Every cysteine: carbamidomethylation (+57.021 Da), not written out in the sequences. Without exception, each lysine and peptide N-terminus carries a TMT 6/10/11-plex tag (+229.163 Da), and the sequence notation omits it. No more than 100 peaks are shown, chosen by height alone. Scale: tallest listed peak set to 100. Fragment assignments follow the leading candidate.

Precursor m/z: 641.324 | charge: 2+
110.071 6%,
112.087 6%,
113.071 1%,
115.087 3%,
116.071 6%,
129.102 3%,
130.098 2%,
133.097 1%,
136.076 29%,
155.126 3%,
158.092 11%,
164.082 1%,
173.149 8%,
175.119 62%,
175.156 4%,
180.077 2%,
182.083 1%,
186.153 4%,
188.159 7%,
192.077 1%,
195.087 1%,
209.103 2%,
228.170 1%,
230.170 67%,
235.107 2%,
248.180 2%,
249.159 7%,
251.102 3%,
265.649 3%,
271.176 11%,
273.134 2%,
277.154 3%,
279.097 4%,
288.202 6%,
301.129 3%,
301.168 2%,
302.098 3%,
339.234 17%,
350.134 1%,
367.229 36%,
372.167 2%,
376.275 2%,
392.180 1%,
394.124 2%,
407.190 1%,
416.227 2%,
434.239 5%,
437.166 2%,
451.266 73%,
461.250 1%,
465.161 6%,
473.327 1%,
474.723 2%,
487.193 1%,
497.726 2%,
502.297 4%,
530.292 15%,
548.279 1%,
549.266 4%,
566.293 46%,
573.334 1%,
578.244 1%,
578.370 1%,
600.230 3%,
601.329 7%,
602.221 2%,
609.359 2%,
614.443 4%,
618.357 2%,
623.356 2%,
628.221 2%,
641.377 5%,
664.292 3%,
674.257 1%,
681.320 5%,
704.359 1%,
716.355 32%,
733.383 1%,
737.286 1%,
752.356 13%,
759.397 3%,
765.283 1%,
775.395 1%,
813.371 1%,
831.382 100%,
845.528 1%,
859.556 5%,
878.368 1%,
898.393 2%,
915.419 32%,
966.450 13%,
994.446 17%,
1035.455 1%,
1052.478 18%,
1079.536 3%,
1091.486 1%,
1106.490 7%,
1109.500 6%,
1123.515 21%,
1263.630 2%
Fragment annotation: 175.119: y1 +R | 288.202: y2 +L | 451.266: y3 +Y | 566.293: y4 +D | 681.320: y5 +D | 752.356: y6 +A | 915.419: y7 +Y | 367.229: b1 +H | 530.292: b2 +Y | 601.329: b3 +A | 716.355: b4 +D | 831.382: b5 +D | 994.446: b6 +Y | 497.726: b6(2+) | 158.092: y1-17 | 271.176: y2-17 | 434.239: y3-17 | 548.279: y4-18 | 549.266: y4-17 | 664.292: y5-17 | 898.393: y7-17 | 813.371: b5-18 | 407.190: b5-18(2+) | 339.234: a1 | 502.297: a2 | 573.334: a3 | 966.450: a6 | 235.107: int(YA) | 249.159: int(YL-28) | 251.102: int(DY-28) | 277.154: int(YL) | 279.097: int(DY) | 302.098: int(ADD) | 350.134: int(YAD) | 392.180: int(DYL) | 394.124: int(DDY) | 465.161: int(YADD) | 110.071: immonium H | 112.087: immonium R-17 | 136.076: immonium Y | 230.170: whole tag
Assignment: HYADDYLR
Probability: 0.99
Modified residues: only the fixed ones
Molecular formula: C55[13C]4H85N14[15N]O17
Calculated monoisotopic mass: 1280.6352 Da
Explained intensity: 79%
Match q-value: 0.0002
Observed mass: 1280.633 Da

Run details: Organism(s): Staphylococcus aureus. Experimental condition: tmt mix: ticagrelor doses and temperatures (2D thermal proteome profiling). The peptides come from proteins digested with trypsin. The instrument in this experiment was Q Exactive.